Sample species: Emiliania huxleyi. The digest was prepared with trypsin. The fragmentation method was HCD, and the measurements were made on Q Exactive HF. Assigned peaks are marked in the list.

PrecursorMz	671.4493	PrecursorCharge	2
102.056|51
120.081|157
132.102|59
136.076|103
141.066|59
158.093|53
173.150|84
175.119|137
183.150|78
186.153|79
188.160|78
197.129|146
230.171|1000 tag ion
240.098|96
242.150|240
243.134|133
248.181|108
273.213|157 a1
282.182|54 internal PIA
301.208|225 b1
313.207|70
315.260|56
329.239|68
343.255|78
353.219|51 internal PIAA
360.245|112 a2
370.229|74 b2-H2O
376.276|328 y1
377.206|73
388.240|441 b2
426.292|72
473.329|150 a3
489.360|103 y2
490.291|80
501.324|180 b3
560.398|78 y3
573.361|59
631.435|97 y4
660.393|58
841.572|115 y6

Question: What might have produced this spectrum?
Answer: [TMT6plex]-ASLPIAALK[TMT6plex]
Chance of being right: 0.99

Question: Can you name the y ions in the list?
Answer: y1, y2, y3, y4 and y6.

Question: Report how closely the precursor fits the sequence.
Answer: The m/z should be 671.4471 in theory, so the error is +3.2 ppm.

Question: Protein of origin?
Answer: ATP-dependent RNA helicase (EMIHUDRAFT_468520, R1ESN4), residues 424 to 432 (shared; other genes: 2).